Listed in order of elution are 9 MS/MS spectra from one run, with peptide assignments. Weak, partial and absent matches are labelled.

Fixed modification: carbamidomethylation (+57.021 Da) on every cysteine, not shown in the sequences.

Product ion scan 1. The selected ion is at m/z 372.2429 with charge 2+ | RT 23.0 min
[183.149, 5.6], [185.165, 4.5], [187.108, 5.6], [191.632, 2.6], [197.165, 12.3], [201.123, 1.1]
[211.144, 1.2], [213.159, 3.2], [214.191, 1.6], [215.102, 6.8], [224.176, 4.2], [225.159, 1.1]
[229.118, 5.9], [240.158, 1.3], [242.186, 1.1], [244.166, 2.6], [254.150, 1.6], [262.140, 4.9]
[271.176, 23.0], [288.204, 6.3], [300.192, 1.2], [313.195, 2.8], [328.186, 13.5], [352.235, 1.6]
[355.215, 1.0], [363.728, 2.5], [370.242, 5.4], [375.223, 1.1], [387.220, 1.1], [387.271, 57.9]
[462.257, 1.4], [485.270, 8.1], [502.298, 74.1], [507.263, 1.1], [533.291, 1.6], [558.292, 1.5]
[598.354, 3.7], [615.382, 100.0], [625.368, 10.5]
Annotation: no assignments
Ranked matches: not identified

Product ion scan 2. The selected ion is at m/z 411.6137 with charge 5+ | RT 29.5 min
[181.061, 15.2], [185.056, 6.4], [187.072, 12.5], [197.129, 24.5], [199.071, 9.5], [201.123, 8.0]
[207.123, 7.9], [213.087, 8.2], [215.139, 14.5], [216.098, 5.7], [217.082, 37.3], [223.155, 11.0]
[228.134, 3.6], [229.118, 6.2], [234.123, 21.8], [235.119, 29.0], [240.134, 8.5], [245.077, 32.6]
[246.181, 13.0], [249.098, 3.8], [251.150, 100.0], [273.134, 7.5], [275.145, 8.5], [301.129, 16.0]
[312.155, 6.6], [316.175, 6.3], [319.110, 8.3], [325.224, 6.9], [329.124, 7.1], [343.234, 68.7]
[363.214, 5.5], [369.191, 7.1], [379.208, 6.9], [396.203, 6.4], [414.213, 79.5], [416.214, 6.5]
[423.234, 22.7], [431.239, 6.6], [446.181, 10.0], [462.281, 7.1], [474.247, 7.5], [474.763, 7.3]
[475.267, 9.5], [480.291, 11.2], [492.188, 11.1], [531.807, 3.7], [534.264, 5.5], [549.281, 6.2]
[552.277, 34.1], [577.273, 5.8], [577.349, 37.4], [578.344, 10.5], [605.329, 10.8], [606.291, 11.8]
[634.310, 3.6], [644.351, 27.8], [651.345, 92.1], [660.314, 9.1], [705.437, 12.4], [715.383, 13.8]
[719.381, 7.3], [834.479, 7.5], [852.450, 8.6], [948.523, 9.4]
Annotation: no assignments
Ranked matches: unknown

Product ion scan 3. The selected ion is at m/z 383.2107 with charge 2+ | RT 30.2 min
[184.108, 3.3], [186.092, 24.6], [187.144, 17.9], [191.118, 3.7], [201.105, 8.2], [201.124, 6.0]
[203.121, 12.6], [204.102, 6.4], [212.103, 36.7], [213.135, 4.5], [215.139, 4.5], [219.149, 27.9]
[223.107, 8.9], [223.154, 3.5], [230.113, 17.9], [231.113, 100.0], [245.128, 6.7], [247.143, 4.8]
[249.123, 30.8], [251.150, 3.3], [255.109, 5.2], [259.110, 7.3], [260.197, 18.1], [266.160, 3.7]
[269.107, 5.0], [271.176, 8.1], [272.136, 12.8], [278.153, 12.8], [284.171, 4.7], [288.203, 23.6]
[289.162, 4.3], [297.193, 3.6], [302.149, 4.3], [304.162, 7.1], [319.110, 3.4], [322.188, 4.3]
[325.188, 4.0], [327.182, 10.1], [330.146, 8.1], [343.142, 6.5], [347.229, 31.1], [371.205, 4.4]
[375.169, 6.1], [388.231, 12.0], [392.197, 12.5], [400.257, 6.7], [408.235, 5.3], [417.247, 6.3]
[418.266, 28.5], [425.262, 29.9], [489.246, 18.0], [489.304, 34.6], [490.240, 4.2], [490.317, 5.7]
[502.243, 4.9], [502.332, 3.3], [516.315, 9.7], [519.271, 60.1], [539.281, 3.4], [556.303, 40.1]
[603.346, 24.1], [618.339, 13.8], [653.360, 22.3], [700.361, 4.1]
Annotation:
* 260.197 = y2
* 347.229 = y3
* 418.266 = y4
* 489.304 = y5
* 400.257 = y4-H2O
* 201.124 = y4-NH3²⁺
* 259.110 = b2-H2O
* 330.146 = b3-H2O
* 249.123 = a2
Ranked matches:
- EFAASLK: 80%

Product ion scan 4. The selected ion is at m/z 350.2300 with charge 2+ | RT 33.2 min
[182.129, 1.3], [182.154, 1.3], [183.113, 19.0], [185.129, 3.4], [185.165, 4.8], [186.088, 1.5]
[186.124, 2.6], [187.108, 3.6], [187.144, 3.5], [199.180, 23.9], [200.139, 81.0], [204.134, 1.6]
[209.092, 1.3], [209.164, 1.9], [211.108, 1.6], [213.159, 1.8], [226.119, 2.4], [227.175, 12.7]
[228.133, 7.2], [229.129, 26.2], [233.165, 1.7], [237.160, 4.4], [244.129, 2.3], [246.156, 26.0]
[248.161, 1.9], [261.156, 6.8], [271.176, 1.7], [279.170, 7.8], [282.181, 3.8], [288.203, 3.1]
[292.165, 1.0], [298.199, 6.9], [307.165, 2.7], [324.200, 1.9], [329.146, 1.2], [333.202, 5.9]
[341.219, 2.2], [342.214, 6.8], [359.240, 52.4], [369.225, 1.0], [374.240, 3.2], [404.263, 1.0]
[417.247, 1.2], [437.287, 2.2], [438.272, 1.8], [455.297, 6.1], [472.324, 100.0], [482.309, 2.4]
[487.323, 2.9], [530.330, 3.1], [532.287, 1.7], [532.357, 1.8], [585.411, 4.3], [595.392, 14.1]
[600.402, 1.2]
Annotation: no assignments
Ranked matches: unknown

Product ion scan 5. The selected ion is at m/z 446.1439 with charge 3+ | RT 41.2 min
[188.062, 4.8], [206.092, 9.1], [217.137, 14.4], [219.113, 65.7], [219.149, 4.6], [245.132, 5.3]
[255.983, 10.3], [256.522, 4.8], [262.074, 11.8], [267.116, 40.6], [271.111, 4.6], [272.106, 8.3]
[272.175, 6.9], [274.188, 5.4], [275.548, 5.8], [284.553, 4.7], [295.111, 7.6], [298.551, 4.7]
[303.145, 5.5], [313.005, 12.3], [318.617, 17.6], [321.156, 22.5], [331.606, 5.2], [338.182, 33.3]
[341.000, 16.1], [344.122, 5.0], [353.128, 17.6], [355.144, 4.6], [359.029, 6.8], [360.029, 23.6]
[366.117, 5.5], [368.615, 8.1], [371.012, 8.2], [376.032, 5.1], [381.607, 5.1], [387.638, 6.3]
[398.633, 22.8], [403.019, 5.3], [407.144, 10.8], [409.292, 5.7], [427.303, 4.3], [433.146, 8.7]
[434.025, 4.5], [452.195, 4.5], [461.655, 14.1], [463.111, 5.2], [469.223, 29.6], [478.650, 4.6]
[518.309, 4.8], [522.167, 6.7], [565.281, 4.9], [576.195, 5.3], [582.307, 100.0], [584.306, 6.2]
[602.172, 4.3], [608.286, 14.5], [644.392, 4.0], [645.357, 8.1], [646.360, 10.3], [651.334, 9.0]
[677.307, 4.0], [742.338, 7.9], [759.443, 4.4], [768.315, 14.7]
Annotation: no assignments
Ranked matches: no reliable match

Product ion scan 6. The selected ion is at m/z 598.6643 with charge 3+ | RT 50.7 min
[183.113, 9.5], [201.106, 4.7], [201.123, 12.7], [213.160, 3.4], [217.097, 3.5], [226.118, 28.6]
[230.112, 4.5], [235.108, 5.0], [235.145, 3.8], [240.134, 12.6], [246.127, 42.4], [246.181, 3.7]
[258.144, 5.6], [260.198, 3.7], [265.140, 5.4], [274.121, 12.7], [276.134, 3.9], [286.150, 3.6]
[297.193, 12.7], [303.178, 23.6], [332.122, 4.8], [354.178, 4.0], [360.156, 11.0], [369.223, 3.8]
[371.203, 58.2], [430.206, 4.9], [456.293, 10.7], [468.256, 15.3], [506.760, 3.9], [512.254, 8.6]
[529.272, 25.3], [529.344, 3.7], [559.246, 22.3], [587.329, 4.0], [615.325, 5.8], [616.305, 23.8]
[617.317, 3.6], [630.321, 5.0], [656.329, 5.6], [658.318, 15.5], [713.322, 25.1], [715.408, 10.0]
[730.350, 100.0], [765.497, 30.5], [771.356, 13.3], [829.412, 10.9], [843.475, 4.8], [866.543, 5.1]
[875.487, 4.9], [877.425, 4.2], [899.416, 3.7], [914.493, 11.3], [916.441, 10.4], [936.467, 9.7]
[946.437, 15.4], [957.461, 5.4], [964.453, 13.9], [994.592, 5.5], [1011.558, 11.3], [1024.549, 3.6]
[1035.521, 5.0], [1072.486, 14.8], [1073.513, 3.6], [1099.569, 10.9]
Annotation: no assignments
Ranked matches: no reliable match

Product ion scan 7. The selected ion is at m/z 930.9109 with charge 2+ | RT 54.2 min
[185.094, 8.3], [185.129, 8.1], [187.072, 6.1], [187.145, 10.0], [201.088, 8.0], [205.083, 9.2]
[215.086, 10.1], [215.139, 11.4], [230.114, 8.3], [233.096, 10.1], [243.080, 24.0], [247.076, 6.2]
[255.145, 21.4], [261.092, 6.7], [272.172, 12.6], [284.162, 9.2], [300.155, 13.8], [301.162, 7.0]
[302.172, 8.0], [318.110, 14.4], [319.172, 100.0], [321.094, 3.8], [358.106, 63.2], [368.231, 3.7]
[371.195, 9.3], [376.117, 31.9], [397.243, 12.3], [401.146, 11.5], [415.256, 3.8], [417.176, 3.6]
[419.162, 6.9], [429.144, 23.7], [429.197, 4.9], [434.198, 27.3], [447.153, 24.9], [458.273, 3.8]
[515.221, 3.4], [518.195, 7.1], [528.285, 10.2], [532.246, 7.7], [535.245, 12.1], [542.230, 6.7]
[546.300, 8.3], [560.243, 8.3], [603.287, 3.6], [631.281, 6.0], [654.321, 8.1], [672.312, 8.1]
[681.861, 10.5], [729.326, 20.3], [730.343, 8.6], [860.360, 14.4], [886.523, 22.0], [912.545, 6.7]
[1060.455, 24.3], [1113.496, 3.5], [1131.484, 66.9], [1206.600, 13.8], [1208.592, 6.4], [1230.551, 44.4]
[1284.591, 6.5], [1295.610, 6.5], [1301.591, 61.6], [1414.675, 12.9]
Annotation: no assignments
Ranked matches: unknown

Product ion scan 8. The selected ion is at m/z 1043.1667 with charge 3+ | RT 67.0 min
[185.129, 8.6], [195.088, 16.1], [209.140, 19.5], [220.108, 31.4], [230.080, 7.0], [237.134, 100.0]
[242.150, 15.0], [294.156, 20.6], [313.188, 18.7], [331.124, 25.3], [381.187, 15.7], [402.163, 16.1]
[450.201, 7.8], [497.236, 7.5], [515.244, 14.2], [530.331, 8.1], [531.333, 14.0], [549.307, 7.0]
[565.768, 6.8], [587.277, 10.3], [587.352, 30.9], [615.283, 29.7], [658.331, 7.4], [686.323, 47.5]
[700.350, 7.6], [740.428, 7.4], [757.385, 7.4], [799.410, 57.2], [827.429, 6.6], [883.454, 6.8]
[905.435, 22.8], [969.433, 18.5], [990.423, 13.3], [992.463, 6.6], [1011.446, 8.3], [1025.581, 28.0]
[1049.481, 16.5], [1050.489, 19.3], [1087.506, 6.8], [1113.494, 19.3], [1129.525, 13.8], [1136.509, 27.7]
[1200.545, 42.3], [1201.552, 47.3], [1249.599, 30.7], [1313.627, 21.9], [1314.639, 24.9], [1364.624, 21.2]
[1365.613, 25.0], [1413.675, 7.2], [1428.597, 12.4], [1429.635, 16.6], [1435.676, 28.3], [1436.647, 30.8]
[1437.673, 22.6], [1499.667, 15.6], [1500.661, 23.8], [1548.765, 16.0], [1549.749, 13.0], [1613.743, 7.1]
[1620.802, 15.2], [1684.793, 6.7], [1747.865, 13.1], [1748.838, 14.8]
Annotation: no assignments
Ranked matches: unassigned

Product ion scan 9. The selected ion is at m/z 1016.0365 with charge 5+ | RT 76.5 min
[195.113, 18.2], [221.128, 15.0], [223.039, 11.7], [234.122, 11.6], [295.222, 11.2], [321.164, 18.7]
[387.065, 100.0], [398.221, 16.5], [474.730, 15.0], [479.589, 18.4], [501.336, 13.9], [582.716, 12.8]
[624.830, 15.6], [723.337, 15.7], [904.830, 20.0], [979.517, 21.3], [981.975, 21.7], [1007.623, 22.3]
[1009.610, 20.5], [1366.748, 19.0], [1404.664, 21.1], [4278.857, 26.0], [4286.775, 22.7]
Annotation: no assignments
Ranked matches: no reliable match

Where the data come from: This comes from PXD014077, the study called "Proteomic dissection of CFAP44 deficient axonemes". Organism: Leishmania mexicana MHOM/GT/2001/U1103. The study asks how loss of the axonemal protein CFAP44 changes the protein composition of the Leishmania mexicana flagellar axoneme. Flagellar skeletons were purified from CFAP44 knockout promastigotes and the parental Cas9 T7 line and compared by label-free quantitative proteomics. The proteins underwent trypsin digestion. The instrument in this experiment was Q Exactive; ions were fragmented by HCD.